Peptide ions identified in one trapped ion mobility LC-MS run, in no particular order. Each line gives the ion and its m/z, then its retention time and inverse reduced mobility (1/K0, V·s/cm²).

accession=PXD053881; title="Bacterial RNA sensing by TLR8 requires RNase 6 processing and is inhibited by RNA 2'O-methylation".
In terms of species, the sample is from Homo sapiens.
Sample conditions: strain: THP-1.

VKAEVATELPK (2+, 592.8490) RT 21.7 min; 1/K0 = 0.953
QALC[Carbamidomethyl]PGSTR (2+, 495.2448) RT 8.5 min; 1/K0 = 0.818
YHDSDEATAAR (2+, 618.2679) RT 2.8 min; 1/K0 = 0.875
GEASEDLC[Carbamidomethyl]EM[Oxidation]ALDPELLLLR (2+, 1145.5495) RT 88.0 min; 1/K0 = 1.255
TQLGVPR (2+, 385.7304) RT 16.5 min; 1/K0 = 0.742
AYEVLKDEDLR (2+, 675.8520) RT 34.3 min; 1/K0 = 0.986
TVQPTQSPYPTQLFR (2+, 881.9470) RT 63.4 min; 1/K0 = 1.087
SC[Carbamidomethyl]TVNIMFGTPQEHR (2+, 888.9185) RT 47.1 min; 1/K0 = 1.093
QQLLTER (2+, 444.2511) RT 14.7 min; 1/K0 = 0.814
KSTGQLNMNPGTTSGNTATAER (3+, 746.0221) RT 18.7 min; 1/K0 = 0.899
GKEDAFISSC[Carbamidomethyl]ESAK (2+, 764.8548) RT 19.4 min; 1/K0 = 0.990
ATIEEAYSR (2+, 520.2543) RT 17.8 min; 1/K0 = 0.845
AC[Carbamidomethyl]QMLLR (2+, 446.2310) RT 23.9 min; 1/K0 = 0.807
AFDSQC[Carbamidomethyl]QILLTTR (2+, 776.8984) RT 57.3 min; 1/K0 = 1.040
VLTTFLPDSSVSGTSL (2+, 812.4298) RT 84.8 min; 1/K0 = 1.056
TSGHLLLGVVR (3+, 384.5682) RT 38.6 min; 1/K0 = 0.715
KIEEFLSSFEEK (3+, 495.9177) RT 62.6 min; 1/K0 = 0.785
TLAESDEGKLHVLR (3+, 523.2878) RT 27.7 min; 1/K0 = 0.840
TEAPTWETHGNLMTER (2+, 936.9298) RT 42.3 min; 1/K0 = 1.093
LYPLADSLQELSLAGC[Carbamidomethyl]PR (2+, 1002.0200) RT 85.6 min; 1/K0 = 1.174
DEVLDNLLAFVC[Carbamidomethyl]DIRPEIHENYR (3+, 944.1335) RT 93.5 min; 1/K0 = 1.026
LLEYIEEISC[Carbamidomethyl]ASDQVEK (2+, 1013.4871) RT 79.5 min; 1/K0 = 1.163
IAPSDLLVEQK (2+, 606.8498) RT 95.4 min; 1/K0 = 0.939
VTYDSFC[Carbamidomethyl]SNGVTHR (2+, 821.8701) RT 28.9 min; 1/K0 = 1.083
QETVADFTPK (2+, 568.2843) RT 33.8 min; 1/K0 = 0.881
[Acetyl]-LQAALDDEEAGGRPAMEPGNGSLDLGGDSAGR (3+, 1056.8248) RT 69.1 min; 1/K0 = 1.010
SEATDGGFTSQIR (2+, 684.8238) RT 30.8 min; 1/K0 = 0.945
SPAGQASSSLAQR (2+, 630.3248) RT 12.2 min; 1/K0 = 0.926
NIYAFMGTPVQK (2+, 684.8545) RT 61.5 min; 1/K0 = 0.969
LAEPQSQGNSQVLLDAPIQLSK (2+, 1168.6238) RT 72.5 min; 1/K0 = 1.269
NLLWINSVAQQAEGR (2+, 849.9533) RT 76.7 min; 1/K0 = 1.071
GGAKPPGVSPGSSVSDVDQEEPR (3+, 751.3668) RT 31.5 min; 1/K0 = 0.904
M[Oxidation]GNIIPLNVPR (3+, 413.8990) RT 35.3 min; 1/K0 = 0.734
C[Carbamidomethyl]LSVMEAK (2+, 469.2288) RT 22.3 min; 1/K0 = 0.838
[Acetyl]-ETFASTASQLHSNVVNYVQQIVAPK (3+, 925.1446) RT 87.4 min; 1/K0 = 0.982
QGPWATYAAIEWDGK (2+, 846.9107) RT 75.7 min; 1/K0 = 1.070
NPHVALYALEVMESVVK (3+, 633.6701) RT 88.7 min; 1/K0 = 0.891
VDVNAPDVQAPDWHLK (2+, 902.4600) RT 62.1 min; 1/K0 = 1.120